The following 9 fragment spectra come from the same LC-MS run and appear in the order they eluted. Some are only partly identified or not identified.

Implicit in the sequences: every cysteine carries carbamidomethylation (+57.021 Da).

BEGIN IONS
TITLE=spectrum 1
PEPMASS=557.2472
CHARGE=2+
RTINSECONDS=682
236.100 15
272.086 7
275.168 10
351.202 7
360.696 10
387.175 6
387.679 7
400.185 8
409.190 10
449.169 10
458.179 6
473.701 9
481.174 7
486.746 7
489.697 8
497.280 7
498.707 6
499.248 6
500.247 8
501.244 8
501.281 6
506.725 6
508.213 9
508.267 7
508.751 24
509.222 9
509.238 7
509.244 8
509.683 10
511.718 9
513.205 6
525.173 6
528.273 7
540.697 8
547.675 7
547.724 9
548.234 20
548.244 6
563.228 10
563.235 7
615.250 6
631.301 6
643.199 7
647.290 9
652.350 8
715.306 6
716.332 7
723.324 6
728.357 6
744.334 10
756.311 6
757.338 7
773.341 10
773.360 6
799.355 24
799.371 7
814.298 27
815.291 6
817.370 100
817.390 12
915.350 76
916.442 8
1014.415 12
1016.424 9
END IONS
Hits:
- VVTS[Phospho]ENEAGK (almost certain)
Monoisotopic mass: 1112.4751 Da | Bonds covered: 5 of 9 | From protein: Nuclear autoantigenic sperm protein (NASP, P49321)
Annotation: 817.370 [y8-H3PO4], 915.350 [y8], 814.298 [y7], 1014.415 [y9], 449.169 [y8-H2O(2+)], 409.190 [y8-H3PO4(2+)], 275.168 [y3], 647.290 [y6], 500.247 [y5-H2O], 916.442 [y9-H3PO4], 716.332 [y7-H3PO4], 458.179 [y8(2+)], 548.244 [parent-H2O(2+)], 498.707 [y9-H2O(2+)]

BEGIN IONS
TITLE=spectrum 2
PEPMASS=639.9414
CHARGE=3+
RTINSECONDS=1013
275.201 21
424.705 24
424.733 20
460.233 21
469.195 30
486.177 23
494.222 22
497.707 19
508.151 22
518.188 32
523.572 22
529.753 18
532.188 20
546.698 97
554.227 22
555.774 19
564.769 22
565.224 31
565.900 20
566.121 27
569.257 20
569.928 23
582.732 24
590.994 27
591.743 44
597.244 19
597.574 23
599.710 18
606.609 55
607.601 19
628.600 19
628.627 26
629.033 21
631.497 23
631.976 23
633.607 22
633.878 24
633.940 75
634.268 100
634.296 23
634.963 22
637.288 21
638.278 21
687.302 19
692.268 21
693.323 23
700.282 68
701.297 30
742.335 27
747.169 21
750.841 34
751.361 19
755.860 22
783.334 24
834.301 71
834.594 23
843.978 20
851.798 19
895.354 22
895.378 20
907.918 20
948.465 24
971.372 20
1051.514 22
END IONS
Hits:
- KPSTSGQNFHSDVDY[Phospho]R (highly likely)
Monoisotopic mass: 1916.8054 Da | Bonds covered: 5 of 15 | From protein: OTU domain-containing protein 4 (OTUD4, Q01804)
Annotation: 634.268 [parent-NH3(3+)], 633.940 [parent-H2O(3+)], 834.301 [y6], 700.282 [y11-H2O(2+)], 750.841 [b14(2+)], 742.335 [b14-NH3(2+)], 693.323 [b13(2+)], 597.574 [y15(3+) iso1], 486.177 [y7(2+)], 895.354 [y15(2+)], 971.372 [y7], 597.244 [y15(3+)]

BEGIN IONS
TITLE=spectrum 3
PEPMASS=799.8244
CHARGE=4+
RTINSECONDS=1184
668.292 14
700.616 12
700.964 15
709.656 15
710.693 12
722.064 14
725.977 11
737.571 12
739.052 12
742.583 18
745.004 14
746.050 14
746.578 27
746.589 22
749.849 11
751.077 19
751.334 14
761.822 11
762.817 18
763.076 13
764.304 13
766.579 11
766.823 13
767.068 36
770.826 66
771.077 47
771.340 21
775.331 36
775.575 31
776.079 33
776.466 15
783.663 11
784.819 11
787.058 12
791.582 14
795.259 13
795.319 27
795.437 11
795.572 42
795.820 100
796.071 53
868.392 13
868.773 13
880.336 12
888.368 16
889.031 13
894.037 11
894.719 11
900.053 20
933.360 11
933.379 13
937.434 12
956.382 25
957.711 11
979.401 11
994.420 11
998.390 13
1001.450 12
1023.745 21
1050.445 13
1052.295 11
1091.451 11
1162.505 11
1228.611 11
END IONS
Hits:
- QSNAS[Phospho]SDVEVEEKETSVSKEDT[Phospho]DHEEK (less likely)
- QS[Phospho]NASSDVEVEEKETSVSKEDT[Phospho]DHEEK (less likely)
- QSNAS[Phospho]SDVEVEEKETSVS[Phospho]KEDTDHEEK (less likely)
- QS[Phospho]NASSDVEVEEKETSVS[Phospho]KEDTDHEEK (less likely)
Same sequence; the site is what is uncertain.
Annotation (top candidate): 795.820 [parent-NH3(4+) iso1], 796.071 [parent-NH3(4+) iso2], 795.572 [parent-NH3(4+)], 775.331 [parent-H3PO4(4+)], 775.575 [parent-H3PO4(4+) iso1], 795.319 [parent-H2O(4+)], 956.382 [y24(3+)], 771.340 [b8-H3PO4], 746.050 [y25(4+)], 1050.445 [y17(2+)], 700.616 [y17(3+)], 1001.450 [y17-H3PO4(2+)], 1091.451 [y18-NH3(2+)]

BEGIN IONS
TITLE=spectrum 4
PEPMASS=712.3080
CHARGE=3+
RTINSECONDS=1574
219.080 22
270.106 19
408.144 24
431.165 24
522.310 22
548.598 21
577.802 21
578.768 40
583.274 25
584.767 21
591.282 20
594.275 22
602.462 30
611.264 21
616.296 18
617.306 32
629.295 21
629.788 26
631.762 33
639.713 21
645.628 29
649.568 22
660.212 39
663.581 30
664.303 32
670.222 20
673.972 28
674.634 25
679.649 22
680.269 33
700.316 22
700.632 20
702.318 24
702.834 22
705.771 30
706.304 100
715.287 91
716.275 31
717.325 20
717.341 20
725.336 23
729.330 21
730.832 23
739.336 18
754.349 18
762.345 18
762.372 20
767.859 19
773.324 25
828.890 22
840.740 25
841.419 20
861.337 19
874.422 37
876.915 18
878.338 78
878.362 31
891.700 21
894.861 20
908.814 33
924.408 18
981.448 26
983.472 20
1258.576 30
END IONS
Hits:
- ASESSKPWPDATYGTGS[Phospho]ASR (about even)
- ASESSKPWPDATYGTGSAS[Phospho]R (less likely)
- ASESSKPWPDATYGT[Phospho]GSASR (less likely)
Same sequence; the site is what is uncertain.
From protein: Thyroid hormone receptor-associated protein 3 (THRAP3, Q9Y2W1)
Annotation (top candidate): 706.304 [parent-H2O(3+)], 715.287 [y7], 878.338 [y8], 578.768 [b11(2+)], 631.762 [y12(2+)], 617.306 [y7-H3PO4], 716.275 [y13-NH3(2+)], 773.324 [y14(2+)], 702.318 [b13-NH3(2+)], 431.165 [y8-NH3(2+)], 730.832 [b14-NH3(2+)], 679.649 [parent-H3PO4(3+)], 629.295 [b12(2+)], 983.472 [y19-H3PO4(2+)], 270.106 [b3-H2O], 739.336 [b14(2+)], 924.408 [y17(2+)]

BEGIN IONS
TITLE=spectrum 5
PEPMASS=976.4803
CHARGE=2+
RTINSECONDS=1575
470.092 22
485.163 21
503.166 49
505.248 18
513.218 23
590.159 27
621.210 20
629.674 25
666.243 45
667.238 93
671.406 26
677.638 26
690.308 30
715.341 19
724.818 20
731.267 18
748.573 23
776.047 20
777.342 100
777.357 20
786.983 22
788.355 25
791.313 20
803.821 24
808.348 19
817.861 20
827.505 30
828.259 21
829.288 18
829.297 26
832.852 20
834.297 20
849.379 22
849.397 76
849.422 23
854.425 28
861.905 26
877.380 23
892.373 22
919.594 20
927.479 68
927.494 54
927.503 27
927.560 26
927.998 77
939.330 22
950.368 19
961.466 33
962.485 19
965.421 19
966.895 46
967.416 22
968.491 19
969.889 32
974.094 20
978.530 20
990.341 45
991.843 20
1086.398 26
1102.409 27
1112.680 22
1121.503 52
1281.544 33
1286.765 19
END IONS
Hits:
- S[Phospho]QEGTQEVSVRPSVIQK (highly likely)
Monoisotopic mass: 1950.9412 Da | Bonds covered: 4 of 16 | From protein: DBF4-type zinc finger-containing protein 2 (ZDBF2, Q9HCK1)
Annotation: 927.998 [parent-H3PO4(2+) iso1], 927.494 [parent-H3PO4(2+)], 1281.544 [b11], 827.505 [y7], 854.425 [b16-H3PO4(2+)], 671.406 [y6], 939.330 [b8], 1112.680 [y10]
Likely co-fragmented peptide: DDSGQYYCIASNDAGSAR, 2+, precursor 975.40. Ions: 777.342 [y8], 829.297 [b7], 961.466 [y10], 1102.409 [b9], 1121.503 [y11]

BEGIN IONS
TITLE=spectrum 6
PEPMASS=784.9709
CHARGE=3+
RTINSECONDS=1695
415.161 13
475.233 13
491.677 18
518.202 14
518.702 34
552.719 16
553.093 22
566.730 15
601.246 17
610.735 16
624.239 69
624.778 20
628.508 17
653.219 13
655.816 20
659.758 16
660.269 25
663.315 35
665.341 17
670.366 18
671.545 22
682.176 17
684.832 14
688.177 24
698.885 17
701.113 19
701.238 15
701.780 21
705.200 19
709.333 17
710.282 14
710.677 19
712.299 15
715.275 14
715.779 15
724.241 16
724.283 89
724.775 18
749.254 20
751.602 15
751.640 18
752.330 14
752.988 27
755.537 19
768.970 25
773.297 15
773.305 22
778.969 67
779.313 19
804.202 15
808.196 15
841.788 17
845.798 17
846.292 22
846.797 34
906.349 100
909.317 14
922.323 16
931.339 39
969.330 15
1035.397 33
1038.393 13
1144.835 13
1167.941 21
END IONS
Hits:
- GHLHDLSEY[Phospho]DAEY[Phospho]STWNR (highly likely)
Monoisotopic mass: 2351.8886 Da | Bonds covered: 6 of 17 | From protein: Splicing factor, suppressor of white-apricot homolog (SFSWAP, Q12872)
Annotation: 906.349 [y6], 724.283 [b12(2+)], 624.239 [b10(2+)], 778.969 [parent-H2O(3+)], 663.315 [y5], 846.797 [b13(2+) iso2], 1035.397 [y7], 846.292 [b13(2+) iso1], 845.798 [b13(2+)], 659.758 [b11(2+)], 724.241 [y10-NH3(2+)], 566.730 [b9(2+)], 715.779 [b12-H2O(2+) iso1], 518.202 [y7(2+)], 715.275 [b12-H2O(2+)], 475.233 [y3]

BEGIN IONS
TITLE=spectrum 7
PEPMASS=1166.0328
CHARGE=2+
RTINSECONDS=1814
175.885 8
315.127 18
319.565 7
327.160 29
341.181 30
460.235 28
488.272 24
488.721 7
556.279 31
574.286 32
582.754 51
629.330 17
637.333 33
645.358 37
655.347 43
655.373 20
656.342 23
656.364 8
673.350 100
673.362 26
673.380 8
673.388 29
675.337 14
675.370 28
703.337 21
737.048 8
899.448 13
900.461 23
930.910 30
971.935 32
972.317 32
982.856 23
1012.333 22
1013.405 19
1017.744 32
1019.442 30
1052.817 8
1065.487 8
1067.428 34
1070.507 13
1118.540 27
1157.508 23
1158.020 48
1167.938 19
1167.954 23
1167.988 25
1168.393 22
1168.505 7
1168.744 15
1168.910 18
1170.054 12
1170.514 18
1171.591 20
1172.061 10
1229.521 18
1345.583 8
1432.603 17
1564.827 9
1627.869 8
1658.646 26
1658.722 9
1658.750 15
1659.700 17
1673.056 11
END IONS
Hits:
- SGQSLTVPESTY[Phospho]TSIQGDPQR (highly likely)
Monoisotopic mass: 2330.0427 Da | Bonds covered: 5 of 20 | From protein: Phosphoprotein associated with glycosphingolipid-enriched microdomains 1 (PAG1, Q9NWQ8)
Annotation: 673.350 [b7], 655.347 [b7-H2O], 645.358 [a7], 574.286 [b6], 556.279 [b6-H2O], 900.461 [y8], 1157.508 [parent-NH3(2+)], 1432.603 [y12], 1070.507 [b11-NH3], 899.448 [b9], 1658.722 [y14], 1345.583 [y11]

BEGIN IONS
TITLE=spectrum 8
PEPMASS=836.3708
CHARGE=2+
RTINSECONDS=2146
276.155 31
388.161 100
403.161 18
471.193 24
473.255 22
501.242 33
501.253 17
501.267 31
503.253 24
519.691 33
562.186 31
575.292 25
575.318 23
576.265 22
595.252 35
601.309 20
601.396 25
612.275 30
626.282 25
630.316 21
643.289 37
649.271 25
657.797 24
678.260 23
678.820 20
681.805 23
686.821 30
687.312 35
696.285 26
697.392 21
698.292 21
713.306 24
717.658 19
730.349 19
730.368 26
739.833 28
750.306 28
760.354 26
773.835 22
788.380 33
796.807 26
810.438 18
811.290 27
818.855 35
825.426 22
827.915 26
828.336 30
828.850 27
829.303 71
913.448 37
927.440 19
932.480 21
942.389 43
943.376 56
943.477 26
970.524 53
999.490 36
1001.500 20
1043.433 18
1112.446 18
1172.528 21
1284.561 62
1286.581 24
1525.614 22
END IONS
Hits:
- NCILQTLSS[Phospho]PDSEK (about even)
- NCILQTLSSPDS[Phospho]EK (about even)
- NCILQTLS[Phospho]SPDSEK (less likely)
Same sequence; the site is what is uncertain.
From protein: Centrosomal protein kizuna (KIZ, Q2M2Z5)
Annotation (top candidate): 388.161 [b3], 829.303 [y7], 1284.561 [y11], 942.389 [y8], 913.448 [b8-NH3], 999.490 [b9-H3PO4], 276.155 [y2], 612.275 [b5-NH3], 811.290 [y7-H2O], 730.368 [y13-H3PO4(2+)], 1525.614 [b13], 473.255 [a4], 825.426 [b7-H2O], 730.349 [b6], 1043.433 [y9], 501.253 [b4]

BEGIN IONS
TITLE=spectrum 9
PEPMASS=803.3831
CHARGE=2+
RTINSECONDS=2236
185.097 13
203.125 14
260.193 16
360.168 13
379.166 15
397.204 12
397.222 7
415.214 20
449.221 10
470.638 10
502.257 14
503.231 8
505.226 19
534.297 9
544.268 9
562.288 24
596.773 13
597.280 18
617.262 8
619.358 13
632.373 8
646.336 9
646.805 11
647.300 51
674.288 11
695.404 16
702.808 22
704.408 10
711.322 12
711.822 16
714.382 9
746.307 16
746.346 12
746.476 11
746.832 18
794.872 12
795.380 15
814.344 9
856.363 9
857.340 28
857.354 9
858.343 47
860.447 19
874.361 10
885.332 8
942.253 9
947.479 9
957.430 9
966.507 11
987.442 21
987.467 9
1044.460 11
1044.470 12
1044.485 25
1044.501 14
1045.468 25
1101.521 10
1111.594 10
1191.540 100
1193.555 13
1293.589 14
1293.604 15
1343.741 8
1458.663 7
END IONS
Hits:
- IAETFGLQENY[Phospho]IK (almost certain)
Monoisotopic mass: 1604.7487 Da | Bonds covered: 11 of 12 | From protein: NEDD8 ultimate buster 1 (NUB1, Q9Y5A7)
Annotation: 1191.540 [y9], 857.340 [y6-NH3], 562.288 [b5], 702.808 [y11-NH3(2+)], 415.214 [b4], 860.447 [b8], 746.832 [y12(2+)], 711.822 [y11(2+) iso1], 260.193 [y2], 746.307 [y5], 795.380 [parent-NH3(2+) iso1], 1044.470 [y8], 711.322 [y11(2+)], 794.872 [parent-NH3(2+)], 397.204 [b4-H2O], 646.805 [y10(2+)], 874.361 [y6], 544.268 [b5-H2O], 987.467 [y7], 714.382 [b7-H2O], 856.363 [y6-H2O], 617.262 [y4], 503.231 [y3]

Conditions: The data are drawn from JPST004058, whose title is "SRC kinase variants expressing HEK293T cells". The sample under study is from Homo sapiens. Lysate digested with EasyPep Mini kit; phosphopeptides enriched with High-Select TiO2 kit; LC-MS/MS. The sample: strain: HEK293T; material: cell lysate; extract: TiO2 phosphopeptide enrichment. Protein digestion was performed with trypsin.